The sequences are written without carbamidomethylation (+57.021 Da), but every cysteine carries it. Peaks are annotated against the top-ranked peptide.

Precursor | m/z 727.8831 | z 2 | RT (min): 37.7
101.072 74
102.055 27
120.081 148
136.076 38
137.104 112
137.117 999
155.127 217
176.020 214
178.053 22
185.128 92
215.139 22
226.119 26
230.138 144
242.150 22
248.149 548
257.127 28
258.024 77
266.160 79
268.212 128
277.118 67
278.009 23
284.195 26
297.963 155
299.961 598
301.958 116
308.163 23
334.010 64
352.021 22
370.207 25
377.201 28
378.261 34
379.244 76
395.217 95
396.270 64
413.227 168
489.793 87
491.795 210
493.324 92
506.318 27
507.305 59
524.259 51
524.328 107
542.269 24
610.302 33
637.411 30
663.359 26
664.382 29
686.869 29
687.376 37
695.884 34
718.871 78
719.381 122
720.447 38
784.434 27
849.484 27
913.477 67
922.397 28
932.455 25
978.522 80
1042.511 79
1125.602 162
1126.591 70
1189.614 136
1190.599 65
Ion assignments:
* 137.117 = y1-18
* 248.149 = b2-18
* 155.127 = y1
* 413.227 = b3
* 1125.602 = y9-64
* 120.081 = imm F
* 1189.614 = y9
* 268.212 = y2
* 524.328 = y4
* 395.217 = b3-18
* 266.160 = b2
* 718.871 = precursor-18(2+)
* 379.244 = y3-17
* 101.072 = imm Q
* 396.270 = y3
* 507.305 = y4-17
* 524.259 = b4-18
* 720.447 = y6-64
* 378.261 = y3-18
* 695.884 = precursor-64(2+)
* 637.411 = y5
* 506.318 = y4-18
* 102.055 = a1
* 663.359 = y10(2+)
* 370.207 = internal IQQ
* 542.269 = b4
Shortlist:
1. EK[Label:13C(6)15N(2)]FEEM[Oxidation]IQQIK[Label:13C(6)15N(2)], confident
Modified residues: a heavy SILAC label on K2, oxidation on M6 and a heavy SILAC label on K11
Elemental formula: C51[13C]12H103N11[15N]4O21S
Calculated mass: 1453.7458 Da
Share of listed intensity explained: 53%
Backbone bonds with an ion: 9 of 10
Observed mass: 1453.752 Da
Order taken from the database: E5-M6

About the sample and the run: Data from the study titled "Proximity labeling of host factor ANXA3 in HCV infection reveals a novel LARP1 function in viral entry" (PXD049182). Recorded for this sample: organism: Homo sapiens; hepatitis C virus; strain: Huh7.5; material: cell lysate streptavidin pull-down; extract: biotinylated proteins, streptavidin enrichment, in-gel trypsin digest. Digestion enzyme: trypsin. Fragment spectra were generated by HCD and measured on Q Exactive.